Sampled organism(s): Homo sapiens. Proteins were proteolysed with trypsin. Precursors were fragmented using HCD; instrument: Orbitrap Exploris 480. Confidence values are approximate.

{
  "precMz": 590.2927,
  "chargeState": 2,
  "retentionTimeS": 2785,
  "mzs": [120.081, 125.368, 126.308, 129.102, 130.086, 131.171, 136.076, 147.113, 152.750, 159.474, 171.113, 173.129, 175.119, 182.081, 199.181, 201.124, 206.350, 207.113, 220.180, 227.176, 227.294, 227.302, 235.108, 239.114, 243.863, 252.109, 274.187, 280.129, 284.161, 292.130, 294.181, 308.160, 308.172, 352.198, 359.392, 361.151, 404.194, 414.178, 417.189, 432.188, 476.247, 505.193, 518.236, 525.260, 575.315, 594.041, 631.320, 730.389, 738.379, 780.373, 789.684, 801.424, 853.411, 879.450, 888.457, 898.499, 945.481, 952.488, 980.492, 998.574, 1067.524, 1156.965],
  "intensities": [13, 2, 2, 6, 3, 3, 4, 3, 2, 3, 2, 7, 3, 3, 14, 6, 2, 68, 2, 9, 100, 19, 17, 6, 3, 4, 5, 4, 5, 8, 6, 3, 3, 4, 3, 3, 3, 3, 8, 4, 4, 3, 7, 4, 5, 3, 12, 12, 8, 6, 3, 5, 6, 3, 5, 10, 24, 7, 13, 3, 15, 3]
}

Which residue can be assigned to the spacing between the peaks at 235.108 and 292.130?
Spacing 57.022 -> glycine (G), residue mass 57.021.

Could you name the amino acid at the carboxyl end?
Phenylalanine, F.

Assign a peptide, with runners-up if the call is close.
SFGSAVITHNF
Conf.: 0.99
Other contenders: nothing close

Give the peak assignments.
{"280.129": "y2", "417.189": "y3", "518.236": "y4", "631.320": "y5", "730.389": "y6", "801.424": "y7", "888.457": "y8", "945.481": "y9", "235.108": "b2", "292.130": "b3", "361.151": "b4-H2O", "432.188": "b5-H2O", "207.113": "a2", "352.198": "int. ITH", "120.081": "F immonium"}

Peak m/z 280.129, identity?
m/z 280.129: y2, the last 2 residues (NF), charge 1+.